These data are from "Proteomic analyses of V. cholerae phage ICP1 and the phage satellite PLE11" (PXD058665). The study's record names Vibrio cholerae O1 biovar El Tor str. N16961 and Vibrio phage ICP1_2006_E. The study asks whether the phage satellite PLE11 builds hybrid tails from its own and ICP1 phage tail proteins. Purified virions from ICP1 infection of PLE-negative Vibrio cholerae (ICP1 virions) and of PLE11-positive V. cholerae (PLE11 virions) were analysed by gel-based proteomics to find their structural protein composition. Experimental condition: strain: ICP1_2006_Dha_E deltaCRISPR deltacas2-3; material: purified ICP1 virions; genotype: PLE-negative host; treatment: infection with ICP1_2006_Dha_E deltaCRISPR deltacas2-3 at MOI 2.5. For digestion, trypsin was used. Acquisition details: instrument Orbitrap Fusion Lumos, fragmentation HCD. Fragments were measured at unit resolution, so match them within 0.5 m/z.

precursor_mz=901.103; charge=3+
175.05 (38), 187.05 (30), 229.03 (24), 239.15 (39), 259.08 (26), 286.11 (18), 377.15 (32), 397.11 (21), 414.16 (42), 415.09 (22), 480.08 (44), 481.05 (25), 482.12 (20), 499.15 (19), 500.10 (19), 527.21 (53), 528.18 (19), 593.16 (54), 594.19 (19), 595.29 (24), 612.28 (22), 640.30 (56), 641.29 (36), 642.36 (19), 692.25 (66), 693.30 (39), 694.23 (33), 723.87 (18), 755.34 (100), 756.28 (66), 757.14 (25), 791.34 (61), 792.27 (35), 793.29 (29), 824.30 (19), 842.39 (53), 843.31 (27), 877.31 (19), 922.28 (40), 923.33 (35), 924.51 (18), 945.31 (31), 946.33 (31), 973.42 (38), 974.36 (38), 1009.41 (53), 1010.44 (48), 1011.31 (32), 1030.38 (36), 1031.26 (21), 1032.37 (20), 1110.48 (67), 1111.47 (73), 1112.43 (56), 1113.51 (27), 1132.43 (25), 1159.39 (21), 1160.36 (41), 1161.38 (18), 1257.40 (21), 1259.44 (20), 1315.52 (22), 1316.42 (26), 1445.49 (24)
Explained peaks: 175.05 -> y1; 259.08 -> y2-NH3; 377.15 -> y3; 397.11 -> b3-NH3; 414.16 -> b3; 480.08 -> y4; 527.21 -> b4; 528.18 -> b4+i; 593.16 -> y5; 594.19 -> y5+i; 612.28 -> a5; 640.30 -> b5; 692.25 -> y6; 693.30 -> y6+i; 755.34 -> b6; 791.34 -> y7; 792.27 -> y7+i; 824.30 -> b7-H2O; 842.39 -> b7; 843.31 -> b7+i; 922.28 -> y8; 973.42 -> b8; 1009.41 -> y9; 1030.38 -> b9; 1031.26 -> b9+i; 1110.48 -> y10; 1111.47 -> b20^2; 1159.39 -> b10; 1257.40 -> y11
Rank 1: RQEIIDSMGENNGFTSMVVLCTTR (prob. 0.99)
Molecular formula: C111H185N33O39S3
Explained intensity: 55%
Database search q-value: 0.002
Source protein: Putative major head protein (ORF122, F1D1E5)
Protein positions: 188-211